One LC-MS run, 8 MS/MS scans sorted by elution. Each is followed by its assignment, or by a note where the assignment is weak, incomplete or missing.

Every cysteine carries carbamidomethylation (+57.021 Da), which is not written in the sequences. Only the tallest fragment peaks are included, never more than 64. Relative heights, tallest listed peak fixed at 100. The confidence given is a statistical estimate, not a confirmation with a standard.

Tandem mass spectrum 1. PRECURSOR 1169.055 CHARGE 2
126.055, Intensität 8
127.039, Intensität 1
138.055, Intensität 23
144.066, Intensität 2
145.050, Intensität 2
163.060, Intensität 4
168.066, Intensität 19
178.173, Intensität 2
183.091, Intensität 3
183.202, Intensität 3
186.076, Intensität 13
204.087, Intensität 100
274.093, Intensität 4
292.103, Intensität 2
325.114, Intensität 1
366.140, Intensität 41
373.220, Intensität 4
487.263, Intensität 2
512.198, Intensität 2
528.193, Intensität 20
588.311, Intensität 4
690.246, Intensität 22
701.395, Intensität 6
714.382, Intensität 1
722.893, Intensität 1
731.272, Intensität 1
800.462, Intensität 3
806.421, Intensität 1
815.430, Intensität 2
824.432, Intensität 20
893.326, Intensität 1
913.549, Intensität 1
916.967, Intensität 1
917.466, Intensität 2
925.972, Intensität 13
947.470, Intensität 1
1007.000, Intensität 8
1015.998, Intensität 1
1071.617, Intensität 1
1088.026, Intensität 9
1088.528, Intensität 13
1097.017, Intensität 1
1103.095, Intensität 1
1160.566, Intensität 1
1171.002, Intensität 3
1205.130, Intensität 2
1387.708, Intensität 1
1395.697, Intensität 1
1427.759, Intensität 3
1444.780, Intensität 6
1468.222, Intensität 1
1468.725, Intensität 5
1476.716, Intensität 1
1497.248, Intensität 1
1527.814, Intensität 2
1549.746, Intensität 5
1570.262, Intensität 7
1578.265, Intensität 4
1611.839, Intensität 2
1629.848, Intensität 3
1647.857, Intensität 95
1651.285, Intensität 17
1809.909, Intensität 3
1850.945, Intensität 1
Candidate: ANSTGTLVITNPTR with an N-glycan of about 892 Da, composition not settled (0.90)
Peak labels:
* 373.22 = y3
* 487.26 = y4
* 588.31 = y5
* 701.40 = y6
* 800.46 = y7
* 913.55 = y8
* 1071.62 = y10
* 138.06 = HexNAc fragment
* 144.07 = HexNAc fragment
* 168.07 = HexNAc-2H2O
* 186.08 = HexNAc-H2O
* 204.09 = HexNAc
* 366.14 = HexHexNAc
* 528.19 = Hex2HexNAc
* 722.89 = Y0(2+)
* 824.43 = Y1(2+)
* 925.97 = Y2(2+)
* 1007.00 = Y3(2+)
* 1088.03 = Y4(2+)
* 1444.78 = Y0
* 1647.86 = Y1
* 1850.95 = Y2
* 1088.53 = Y4(2+) isotope

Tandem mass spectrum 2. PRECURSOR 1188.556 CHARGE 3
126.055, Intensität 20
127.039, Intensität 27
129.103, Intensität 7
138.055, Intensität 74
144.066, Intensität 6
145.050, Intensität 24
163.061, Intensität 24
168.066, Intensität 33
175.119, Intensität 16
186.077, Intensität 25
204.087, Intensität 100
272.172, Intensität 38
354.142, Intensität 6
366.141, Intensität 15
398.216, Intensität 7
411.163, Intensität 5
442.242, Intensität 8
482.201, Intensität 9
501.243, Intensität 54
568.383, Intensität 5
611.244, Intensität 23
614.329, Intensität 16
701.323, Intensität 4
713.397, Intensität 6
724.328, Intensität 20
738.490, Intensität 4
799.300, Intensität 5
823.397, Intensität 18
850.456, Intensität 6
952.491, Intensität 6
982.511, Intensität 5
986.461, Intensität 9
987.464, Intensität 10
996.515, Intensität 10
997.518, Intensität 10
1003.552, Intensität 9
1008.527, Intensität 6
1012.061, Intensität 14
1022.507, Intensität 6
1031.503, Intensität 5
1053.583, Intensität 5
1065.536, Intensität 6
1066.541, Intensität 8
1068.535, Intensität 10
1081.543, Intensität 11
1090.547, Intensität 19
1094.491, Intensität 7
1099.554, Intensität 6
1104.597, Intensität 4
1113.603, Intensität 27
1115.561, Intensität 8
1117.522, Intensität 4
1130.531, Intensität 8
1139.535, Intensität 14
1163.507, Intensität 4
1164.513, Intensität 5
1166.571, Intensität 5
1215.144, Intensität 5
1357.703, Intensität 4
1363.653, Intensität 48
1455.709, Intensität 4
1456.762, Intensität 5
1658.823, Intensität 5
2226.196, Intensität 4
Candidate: KLVQVGIYN[Glycan:HexNAc2Hex7]GTHVIPNDR (0.90)
Theoretical neutral mass: 3562.6296 Da
Bond coverage: 8 of 17
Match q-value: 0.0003
Peak labels:
* 175.12 = y1
* 501.24 = y4
* 614.33 = y5
* 713.40 = y6
* 850.46 = y7
* 1008.53 = y9
* 568.38 = b5
* 738.49 = b7
* 138.06 = HexNAc fragment
* 144.07 = HexNAc fragment
* 168.07 = HexNAc-2H2O
* 186.08 = HexNAc-H2O
* 204.09 = HexNAc
* 366.14 = HexHexNAc
* 1012.06 = Y0(2+)
* 1113.60 = Y1(2+)
* 1215.14 = Y2(2+)
* 2226.20 = Y1

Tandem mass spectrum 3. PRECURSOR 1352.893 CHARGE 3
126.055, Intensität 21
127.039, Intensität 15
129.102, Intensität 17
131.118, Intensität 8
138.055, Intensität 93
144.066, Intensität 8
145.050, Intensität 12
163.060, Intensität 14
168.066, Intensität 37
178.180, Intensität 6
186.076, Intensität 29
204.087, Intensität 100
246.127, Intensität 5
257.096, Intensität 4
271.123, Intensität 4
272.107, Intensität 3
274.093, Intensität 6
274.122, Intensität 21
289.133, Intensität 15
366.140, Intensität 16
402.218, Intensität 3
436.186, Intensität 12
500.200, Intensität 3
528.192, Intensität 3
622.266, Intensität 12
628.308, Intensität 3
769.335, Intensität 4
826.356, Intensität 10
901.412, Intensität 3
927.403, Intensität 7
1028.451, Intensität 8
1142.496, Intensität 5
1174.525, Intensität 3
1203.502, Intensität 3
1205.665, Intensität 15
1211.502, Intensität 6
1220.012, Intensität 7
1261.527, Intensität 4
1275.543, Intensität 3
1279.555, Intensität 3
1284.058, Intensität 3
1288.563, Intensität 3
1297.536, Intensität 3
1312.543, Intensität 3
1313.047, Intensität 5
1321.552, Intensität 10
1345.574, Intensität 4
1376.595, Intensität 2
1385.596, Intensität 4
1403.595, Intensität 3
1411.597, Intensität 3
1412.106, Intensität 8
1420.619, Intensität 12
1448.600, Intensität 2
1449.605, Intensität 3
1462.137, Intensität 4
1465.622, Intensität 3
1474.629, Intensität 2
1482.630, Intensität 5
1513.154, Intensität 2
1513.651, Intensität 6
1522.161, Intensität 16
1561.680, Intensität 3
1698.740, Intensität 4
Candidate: ICKPESGECINCLHNTTGFWCEK carrying about 1216 Da of N-glycan of unsettled composition (0.90)
Peak labels:
* 436.19 = y3
* 622.27 = y4
* 769.34 = y5
* 826.36 = y6
* 927.40 = y7
* 1028.45 = y8
* 1142.50 = y9
* 1279.56 = y10
* 1220.01 = y20(2+)
* 1284.06 = y21(2+)
* 274.12 = b2
* 402.22 = b3
* 628.31 = b5
* 901.41 = b8
* 1174.53 = b10
* 1288.56 = b11
* 1448.60 = b12
* 1561.68 = b13
* 1698.74 = b14
* 129.10 = y1-H2O
* 1211.50 = y20-NH3(2+)
* 1275.54 = y21-NH3(2+)
* 246.13 = a2
* 138.06 = HexNAc fragment
* 144.07 = HexNAc fragment
* 168.07 = HexNAc-2H2O
* 186.08 = HexNAc-H2O
* 204.09 = HexNAc
* 366.14 = HexHexNAc
* 528.19 = Hex2HexNAc
* 1420.62 = Y0(2+)
* 1522.16 = Y1(2+)
* 289.13 = int CK
* 500.20 = int PESGE
* 1449.61 = b12 isotope

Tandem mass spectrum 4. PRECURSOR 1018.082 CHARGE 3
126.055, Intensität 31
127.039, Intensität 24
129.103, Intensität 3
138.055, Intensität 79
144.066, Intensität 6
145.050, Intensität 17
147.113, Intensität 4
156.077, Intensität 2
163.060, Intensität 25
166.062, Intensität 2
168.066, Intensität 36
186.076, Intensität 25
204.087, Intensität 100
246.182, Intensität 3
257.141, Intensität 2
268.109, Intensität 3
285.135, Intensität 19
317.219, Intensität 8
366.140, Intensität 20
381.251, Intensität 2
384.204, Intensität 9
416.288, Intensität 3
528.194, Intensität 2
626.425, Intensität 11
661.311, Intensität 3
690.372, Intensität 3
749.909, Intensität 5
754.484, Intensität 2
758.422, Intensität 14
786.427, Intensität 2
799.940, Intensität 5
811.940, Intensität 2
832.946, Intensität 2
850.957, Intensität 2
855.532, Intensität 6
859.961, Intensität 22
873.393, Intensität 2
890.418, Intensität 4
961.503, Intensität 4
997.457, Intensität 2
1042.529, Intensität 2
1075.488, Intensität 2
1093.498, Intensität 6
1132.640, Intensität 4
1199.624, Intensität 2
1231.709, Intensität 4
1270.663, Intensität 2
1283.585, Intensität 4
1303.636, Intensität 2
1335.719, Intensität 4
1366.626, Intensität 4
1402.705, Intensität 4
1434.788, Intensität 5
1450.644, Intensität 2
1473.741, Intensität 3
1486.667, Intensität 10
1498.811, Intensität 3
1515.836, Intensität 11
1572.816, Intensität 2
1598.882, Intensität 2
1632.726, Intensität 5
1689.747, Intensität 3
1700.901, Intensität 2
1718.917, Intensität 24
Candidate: no confident match

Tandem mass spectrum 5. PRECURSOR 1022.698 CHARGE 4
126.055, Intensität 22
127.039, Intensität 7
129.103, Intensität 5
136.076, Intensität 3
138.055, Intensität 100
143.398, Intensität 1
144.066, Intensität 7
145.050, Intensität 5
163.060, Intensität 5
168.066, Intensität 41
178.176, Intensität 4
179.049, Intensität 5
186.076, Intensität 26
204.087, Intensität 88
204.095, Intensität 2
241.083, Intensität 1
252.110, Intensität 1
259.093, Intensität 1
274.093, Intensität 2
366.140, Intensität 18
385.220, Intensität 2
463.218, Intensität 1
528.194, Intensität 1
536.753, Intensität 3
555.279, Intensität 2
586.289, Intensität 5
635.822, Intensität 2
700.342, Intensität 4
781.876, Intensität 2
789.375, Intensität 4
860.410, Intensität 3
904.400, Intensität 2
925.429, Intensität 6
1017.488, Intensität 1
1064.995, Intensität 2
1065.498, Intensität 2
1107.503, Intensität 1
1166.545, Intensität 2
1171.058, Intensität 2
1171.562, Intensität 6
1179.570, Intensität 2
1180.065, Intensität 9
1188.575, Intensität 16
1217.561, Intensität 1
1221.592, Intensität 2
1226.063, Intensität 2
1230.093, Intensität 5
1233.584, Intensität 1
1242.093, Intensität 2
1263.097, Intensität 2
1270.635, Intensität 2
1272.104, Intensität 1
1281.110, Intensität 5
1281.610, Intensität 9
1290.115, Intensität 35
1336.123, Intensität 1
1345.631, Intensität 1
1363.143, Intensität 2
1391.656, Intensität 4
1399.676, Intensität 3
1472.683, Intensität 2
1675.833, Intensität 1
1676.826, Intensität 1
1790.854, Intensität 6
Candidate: HNFRPGTDFVVEYIDSNHTK plus an N-glycan near 1712 Da; its composition is open (0.90)
Peak labels:
* 385.22 = y3
* 252.11 = b2
* 555.28 = b4
* 925.43 = b8
* 463.22 = b8(2+)
* 536.75 = b9(2+)
* 1171.56 = b10
* 1270.64 = b11
* 635.82 = b11(2+)
* 1399.68 = b12
* 700.34 = b12(2+)
* 781.88 = b13(2+)
* 1675.83 = b14
* 1790.85 = b15
* 1065.00 = b18(2+)
* 129.10 = y1-H2O
* 138.06 = HexNAc fragment
* 144.07 = HexNAc fragment
* 168.07 = HexNAc-2H2O
* 186.08 = HexNAc-H2O
* 204.09 = HexNAc
* 366.14 = HexHexNAc
* 528.19 = Hex2HexNAc
* 860.41 = Y1(3+)
* 1290.12 = Y1(2+)
* 1363.14 = Y1+Fuc(2+)
* 1391.66 = Y2(2+)
* 1472.68 = Y3(2+)
* 136.08 = Y immonium
* 1065.50 = b18(2+) isotope
* 1676.83 = b14 isotope

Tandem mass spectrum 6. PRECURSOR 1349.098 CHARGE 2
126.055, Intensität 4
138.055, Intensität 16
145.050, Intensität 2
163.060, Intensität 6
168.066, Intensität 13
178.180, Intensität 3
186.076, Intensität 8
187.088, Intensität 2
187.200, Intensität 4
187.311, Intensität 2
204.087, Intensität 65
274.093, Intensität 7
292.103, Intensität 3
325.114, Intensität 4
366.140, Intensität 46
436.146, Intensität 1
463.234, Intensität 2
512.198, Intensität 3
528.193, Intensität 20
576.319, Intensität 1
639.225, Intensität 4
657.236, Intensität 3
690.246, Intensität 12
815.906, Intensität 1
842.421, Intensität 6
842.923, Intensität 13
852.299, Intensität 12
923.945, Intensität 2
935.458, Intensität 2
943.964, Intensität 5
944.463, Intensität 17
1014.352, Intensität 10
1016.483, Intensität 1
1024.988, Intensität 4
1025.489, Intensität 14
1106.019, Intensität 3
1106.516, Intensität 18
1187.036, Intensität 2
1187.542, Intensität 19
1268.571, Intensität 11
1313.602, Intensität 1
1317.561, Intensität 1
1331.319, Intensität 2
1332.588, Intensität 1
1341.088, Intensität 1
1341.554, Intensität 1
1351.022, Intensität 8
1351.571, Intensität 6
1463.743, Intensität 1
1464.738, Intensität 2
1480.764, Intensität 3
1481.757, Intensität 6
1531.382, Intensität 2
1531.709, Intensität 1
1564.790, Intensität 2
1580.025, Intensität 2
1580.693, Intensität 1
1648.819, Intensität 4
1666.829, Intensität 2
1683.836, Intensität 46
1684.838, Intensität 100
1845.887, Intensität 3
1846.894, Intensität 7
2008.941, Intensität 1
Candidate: no peptide assigned

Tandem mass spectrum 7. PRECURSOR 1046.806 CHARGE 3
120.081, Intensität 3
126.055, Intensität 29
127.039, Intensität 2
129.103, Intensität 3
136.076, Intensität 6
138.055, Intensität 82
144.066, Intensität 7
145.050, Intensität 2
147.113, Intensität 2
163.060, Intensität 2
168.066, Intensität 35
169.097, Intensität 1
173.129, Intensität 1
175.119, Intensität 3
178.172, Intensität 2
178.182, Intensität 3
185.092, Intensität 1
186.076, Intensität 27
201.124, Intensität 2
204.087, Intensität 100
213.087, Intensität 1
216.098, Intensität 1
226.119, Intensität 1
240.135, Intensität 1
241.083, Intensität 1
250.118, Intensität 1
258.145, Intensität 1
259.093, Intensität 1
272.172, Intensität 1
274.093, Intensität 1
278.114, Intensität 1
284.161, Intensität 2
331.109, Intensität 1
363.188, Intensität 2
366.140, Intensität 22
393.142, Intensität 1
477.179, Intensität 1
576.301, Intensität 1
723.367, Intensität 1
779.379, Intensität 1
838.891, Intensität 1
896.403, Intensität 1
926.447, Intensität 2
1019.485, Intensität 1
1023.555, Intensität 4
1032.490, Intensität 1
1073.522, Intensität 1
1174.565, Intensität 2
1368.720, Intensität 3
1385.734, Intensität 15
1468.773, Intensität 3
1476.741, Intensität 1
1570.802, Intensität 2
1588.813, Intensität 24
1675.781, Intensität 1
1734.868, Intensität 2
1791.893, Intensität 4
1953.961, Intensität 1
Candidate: LSTLTFFNVSEK plus an N-glycan near 1753 Da; its composition is open (0.90)
Peak labels:
* 147.11 = y1
* 363.19 = y3
* 576.30 = y5
* 723.37 = y6
* 201.12 = b2
* 1023.56 = b9
* 129.10 = y1-H2O
* 258.15 = y2-H2O
* 284.16 = b3-H2O
* 173.13 = a2
* 138.06 = HexNAc fragment
* 144.07 = HexNAc fragment
* 168.07 = HexNAc-2H2O
* 186.08 = HexNAc-H2O
* 204.09 = HexNAc
* 366.14 = HexHexNAc
* 1385.73 = Y0
* 1588.81 = Y1
* 1734.87 = Y1+Fuc
* 1791.89 = Y2
* 1953.96 = Y3
* 120.08 = F immonium

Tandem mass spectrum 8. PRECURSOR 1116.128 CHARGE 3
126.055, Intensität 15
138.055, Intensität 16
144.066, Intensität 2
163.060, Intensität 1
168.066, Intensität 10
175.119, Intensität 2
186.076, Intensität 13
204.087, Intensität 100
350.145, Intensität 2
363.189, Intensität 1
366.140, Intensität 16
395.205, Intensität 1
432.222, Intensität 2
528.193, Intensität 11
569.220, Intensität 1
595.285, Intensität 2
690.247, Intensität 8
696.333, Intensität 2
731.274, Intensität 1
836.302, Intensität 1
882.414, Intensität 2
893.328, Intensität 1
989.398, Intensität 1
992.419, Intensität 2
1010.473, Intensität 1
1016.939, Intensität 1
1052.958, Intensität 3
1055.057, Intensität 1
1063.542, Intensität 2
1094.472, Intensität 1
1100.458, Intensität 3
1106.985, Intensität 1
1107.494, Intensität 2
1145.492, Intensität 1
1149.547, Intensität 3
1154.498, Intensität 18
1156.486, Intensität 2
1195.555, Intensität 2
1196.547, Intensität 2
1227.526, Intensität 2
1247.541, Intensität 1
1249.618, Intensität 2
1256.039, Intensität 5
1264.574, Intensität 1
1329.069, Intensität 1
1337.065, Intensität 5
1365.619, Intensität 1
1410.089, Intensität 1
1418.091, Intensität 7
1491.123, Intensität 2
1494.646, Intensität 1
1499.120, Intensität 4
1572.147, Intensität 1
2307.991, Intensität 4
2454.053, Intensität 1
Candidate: no confident match

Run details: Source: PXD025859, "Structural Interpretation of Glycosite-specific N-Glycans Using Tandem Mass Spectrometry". The study develops StrucGP, an algorithm for interpreting site-specific N-glycan structures on intact glycopeptides from tandem mass spectra. Intact glycopeptides from mouse brain, Drosophila cells and a mixture of four standard glycoproteins were analysed, using different combinations of desalting and enrichment columns and exoglycosidase digestions (sialidase, fucosidase, hexosaminidase, galactosidase) to validate the structure assignments. The sample: organism: Mus musculus; material: brain; treatment: untreated; extract: MAX glycopeptide enrichment. Cleavage enzyme: trypsin. Setup: Orbitrap Fusion Lumos, HCD.